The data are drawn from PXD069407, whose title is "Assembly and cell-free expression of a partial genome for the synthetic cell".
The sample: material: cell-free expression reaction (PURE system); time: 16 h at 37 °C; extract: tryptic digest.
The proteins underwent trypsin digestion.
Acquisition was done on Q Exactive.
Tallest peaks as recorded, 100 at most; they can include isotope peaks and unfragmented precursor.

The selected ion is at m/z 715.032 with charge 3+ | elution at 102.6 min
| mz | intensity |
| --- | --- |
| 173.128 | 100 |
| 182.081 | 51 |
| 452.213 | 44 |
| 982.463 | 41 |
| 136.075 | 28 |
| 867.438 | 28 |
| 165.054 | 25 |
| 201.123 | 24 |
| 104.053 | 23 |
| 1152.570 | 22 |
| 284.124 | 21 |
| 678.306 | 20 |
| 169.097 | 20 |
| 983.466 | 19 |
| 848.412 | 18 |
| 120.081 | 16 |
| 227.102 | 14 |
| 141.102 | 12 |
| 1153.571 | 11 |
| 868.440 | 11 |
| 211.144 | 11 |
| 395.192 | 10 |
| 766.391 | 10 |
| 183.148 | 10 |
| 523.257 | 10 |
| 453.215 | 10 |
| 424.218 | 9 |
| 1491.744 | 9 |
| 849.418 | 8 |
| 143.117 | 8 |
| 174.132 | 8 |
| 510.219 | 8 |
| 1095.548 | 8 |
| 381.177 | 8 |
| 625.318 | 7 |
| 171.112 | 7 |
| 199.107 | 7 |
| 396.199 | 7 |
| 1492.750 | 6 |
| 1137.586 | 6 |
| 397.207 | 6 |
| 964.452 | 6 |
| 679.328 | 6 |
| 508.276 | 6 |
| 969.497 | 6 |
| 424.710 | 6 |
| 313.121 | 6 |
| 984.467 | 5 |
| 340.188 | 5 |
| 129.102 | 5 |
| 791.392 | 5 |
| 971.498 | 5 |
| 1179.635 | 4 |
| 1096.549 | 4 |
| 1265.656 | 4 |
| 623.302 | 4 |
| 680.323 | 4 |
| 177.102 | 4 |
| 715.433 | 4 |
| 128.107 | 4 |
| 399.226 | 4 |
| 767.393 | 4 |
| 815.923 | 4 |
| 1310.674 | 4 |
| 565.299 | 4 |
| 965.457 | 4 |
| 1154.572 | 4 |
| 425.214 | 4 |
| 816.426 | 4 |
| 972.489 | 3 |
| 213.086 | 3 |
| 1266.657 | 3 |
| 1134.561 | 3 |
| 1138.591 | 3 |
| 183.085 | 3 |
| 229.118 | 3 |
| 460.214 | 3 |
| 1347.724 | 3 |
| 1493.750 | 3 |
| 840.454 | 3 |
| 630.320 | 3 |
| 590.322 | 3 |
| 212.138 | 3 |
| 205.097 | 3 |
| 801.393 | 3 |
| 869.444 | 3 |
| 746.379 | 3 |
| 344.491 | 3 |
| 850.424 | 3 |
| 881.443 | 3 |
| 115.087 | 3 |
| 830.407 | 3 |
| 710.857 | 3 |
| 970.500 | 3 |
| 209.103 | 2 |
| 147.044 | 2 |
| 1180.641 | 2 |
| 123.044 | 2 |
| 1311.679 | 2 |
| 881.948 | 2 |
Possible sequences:
1) SIPADPAPELGLDTSRPIMY (prob. 99%)
Modified residues: none | Monoisotopic mass: 2142.0667 Da | Share of listed intensity explained: 74% | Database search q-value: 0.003 | Source protein: Glycerol-3-phosphate acyltransferase (plsB, P58130) | Peptide ends: one end was not made by the enzyme | Order not fixed by the main ion series: S1-I2, P3-A7, P8-E9, S15-R16, P17-I18
Ions assigned: y1 +Y = 182.081; y2 +M = 313.121; y4 +PI = 523.257; y6 +SR = 766.391; y7 +T = 867.438; y8 +D = 982.463; y9 +L = 1095.548; y10 +G = 1152.570; y11 +L = 1265.656; y13 +PE = 1491.744; y13++ = 746.379; b2 +SI = 201.123; y8-H2O = 964.452; y10-H2O = 1134.561; b19-H2O++ = 972.489; a2 = 173.128; PA-CO internal = 141.102; LG-CO internal = 143.117; PA internal = 169.097; LG internal = 171.112; IP-CO internal = 183.148; PE-CO internal = 199.107; IP internal = 211.144; DP internal = 213.086; PE internal = 227.102; LD internal = 229.118; PAD internal = 284.124; PEL internal = 340.188; PADP internal = 381.177; PAPE internal = 395.192; IPAD internal = 397.207; LGLD internal = 399.226; PADPA internal = 452.213; DTSR internal = 460.214; PAPEL internal = 508.276; PAPELG internal = 565.299; PELGLD internal = 625.318; immonium M = 104.053; immonium Y = 136.075; a2 isotope = 174.132; y1 isotope = 183.085; PADPA internal isotope = 453.215; y6 isotope = 767.393; y7 isotope = 868.440; y7 2nd isotope = 869.444; y8-H2O isotope = 965.457; y8 isotope = 983.466; y8 2nd isotope = 984.467; y9 isotope = 1096.549; y10 isotope = 1153.571; y10 2nd isotope = 1154.572; y11 isotope = 1266.657; y13 isotope = 1492.750; y13 2nd isotope = 1493.750